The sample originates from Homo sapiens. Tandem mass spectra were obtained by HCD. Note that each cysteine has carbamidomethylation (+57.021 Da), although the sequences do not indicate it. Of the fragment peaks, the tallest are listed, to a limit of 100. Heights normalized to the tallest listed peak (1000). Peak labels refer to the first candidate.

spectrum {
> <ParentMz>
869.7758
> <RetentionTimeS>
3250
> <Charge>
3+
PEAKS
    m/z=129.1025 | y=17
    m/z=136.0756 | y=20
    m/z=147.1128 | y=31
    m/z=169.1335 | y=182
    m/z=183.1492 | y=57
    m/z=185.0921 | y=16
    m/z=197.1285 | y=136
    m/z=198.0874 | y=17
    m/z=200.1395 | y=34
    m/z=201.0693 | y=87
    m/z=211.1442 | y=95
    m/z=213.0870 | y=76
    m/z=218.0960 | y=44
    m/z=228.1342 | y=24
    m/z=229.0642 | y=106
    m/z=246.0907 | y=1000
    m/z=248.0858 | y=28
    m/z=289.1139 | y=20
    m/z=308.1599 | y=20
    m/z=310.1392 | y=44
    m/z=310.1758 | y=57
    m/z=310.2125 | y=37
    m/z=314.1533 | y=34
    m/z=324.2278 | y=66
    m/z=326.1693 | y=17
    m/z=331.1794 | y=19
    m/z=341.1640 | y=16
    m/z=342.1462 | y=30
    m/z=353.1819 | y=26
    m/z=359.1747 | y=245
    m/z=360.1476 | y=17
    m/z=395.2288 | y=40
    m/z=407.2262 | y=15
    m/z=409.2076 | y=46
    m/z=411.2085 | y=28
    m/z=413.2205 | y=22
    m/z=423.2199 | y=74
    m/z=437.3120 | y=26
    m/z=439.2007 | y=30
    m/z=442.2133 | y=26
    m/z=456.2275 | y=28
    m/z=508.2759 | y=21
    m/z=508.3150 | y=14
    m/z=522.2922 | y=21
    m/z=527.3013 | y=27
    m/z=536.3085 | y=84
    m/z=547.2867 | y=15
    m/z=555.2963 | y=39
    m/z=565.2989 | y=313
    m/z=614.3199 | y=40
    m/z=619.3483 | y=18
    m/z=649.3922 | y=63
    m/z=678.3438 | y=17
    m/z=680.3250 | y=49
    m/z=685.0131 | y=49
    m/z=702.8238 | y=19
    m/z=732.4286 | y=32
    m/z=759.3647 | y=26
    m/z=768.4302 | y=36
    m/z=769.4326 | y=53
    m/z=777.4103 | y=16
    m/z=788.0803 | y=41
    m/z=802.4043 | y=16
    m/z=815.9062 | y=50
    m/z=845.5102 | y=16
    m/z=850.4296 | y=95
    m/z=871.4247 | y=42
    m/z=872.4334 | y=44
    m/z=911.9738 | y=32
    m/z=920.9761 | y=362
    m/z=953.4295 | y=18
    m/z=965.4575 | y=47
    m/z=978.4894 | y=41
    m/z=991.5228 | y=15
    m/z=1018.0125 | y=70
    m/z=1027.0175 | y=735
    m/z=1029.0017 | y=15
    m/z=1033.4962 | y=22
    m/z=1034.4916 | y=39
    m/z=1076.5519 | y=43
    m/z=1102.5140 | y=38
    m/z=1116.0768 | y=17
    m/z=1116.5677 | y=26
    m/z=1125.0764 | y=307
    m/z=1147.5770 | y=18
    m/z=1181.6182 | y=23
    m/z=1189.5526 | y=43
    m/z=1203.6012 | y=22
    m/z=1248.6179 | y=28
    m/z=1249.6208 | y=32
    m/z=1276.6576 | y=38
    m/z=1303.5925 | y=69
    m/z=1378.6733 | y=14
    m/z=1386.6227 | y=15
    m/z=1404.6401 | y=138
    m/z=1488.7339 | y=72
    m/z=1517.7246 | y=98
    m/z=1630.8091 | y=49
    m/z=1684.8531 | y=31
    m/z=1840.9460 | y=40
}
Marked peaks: 129.10 y(1)-H2O | 136.08 immonium Y | 147.11 y(1) | 169.13 int. PV-CO | 183.15 int. LP-CO | 185.09 int. PD-CO | 197.13 int. PV | 200.14 int. NL-CO | 211.14 int. LP | 213.09 int. PD | 218.10 a(2) | 228.13 int. NL | 229.06 b(2)-NH3 | 246.09 b(2) | 310.14 int. PDP | 310.18 y(2) | 310.21 int. LPV | 324.23 int. PIL | 326.17 int. DPI | 331.18 a(3) | 341.16 b(3)-H2O | 342.15 b(3)-NH3 | 359.17 b(3) | 409.21 int. PVPD | 437.31 int. PILL | 439.20 b(4)-NH3 | 456.23 b(4) | 508.28 y(4) | 527.30 a(5) | 536.31 int. PDPIL | 547.29 y(5)-H2O | 555.30 b(5) | 565.30 y(5) | 619.35 int. PVPDPI | 649.39 int. PDPILL | 680.33 y(6) | 702.82 y(13)²⁺ | 759.36 y(14)²⁺ | 788.08 y(22)³⁺ | 815.91 y(15)²⁺ | 850.43 y(8) | 911.97 y(17)-H2O²⁺ | 920.98 y(17)²⁺ | 965.46 y(9) | 978.49 y(18)²⁺ | 1018.01 y(19)-H2O²⁺ | 1027.02 y(19)²⁺ | 1076.55 y(20)²⁺ | 1102.51 y(10) | 1116.08 y(21)-H2O²⁺ | 1116.57 y(21)-NH3²⁺ | 1125.08 y(21)²⁺ | 1181.62 y(22)²⁺ | 1189.55 y(11) | 1303.59 y(12) | 1386.62 y(13)-H2O | 1404.64 y(13) | 1517.72 y(14) | 1630.81 y(15) | 1840.95 y(17)
Top hit: MNLPVPDPILLTNSHDGLDGPTYK
Posterior probability: 0.99
Other candidates: none close
PTMs: none; Chemical formula: C116H183N29O37S; Precursor error: +0.2 ppm; Matched intensity: 82%; Backbone bonds with an ion: 19 of 23; Source protein: Proteasome activator complex subunit 3 (PSME3, P61289); Order not fixed by the main ion series: M1-N2, P8-I9, G17-L18, P21-T22